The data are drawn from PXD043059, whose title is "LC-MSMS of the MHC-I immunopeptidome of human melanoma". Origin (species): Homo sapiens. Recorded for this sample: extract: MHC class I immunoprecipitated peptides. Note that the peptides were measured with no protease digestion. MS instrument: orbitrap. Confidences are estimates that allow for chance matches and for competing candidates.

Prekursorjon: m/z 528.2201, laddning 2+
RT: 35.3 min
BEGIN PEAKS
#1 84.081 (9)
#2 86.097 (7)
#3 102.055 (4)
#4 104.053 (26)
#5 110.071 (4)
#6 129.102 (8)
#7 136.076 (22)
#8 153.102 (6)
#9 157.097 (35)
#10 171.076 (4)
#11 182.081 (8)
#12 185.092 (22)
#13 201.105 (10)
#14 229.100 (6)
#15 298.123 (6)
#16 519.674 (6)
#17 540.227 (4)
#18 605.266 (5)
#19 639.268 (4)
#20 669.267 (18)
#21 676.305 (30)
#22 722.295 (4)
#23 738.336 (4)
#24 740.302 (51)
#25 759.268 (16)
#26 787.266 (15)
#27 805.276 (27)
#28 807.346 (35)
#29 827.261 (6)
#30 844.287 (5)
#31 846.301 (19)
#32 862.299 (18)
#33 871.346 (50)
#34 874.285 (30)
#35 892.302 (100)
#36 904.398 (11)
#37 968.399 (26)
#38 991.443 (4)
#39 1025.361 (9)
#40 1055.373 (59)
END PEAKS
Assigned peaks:
* 540.227 = y4
* 669.267 = y5 +E
* 740.302 = y6 +A
* 871.346 = y7 +M
* 968.399 = y8 +P
* 185.092 = b2 +SP
* 605.266 = y5-CH4SO
* 676.305 = y6-CH4SO
* 722.295 = y6-H2O
* 807.346 = y7-CH4SO
* 904.398 = y8-CH4SO
* 298.123 = b3-H2O
* 157.097 = a2
* 102.055 = immonium E
* 104.053 = immonium M
Top candidate: SPMAERSM[Oxidation]M
Confidence in the match: 85%
Lower-ranked matches: SPMAERSMM[Oxidation] [15%]
The fragments leave the site open.
Formula: C40H70N12O15S3; Theoretical neutral mass: 1054.4246 Da; Mass error: +1.0 ppm; Matched intensity: 45%; Protein match: Protein SON (SON, P18583); Observed mass: 1054.426 Da